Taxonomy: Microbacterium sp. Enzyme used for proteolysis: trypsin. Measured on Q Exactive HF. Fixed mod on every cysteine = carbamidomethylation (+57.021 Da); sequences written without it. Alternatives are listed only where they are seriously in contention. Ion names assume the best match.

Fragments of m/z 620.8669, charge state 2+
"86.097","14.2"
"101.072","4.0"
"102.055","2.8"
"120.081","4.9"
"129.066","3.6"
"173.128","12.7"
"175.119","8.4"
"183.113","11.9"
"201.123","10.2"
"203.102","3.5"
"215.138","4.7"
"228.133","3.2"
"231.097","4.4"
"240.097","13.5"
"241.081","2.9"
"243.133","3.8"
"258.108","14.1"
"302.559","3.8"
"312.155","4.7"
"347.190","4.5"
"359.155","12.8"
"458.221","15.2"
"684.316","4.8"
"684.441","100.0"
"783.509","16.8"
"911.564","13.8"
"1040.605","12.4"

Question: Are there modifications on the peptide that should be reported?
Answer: Nope.

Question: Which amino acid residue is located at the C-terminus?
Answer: That is arginine (R).

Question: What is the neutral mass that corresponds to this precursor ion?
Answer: Result 1239.719 Da; calc: (m/z − 1.00728) × 2.

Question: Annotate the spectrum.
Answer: y1 at 175.119, y6 at 684.441, y7 at 783.509, y8 at 911.564, y9 at 1040.605, b2 at 201.123, b4 at 458.221, b2-H2O at 183.113, b3-H2O at 312.155, a2 at 173.128, internal TE-CO at 203.102, internal QV at 228.133, internal TE at 231.097, internal EQ-H2O at 240.097, internal EQ at 258.108, internal TEQ at 359.155, imm L/I at 86.097, imm Q at 101.072, imm E at 102.055

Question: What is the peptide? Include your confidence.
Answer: VTEQVPLLSVR
Chance of being right: 0.99
Could also be: none found

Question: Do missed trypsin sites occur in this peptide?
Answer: There are none.

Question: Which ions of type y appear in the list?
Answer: y1, y6, y7, y8 and y9.

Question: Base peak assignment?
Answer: Assignment for m/z 684.441: y6, i.e. the last 6 residues (PLLSVR), charge 1+.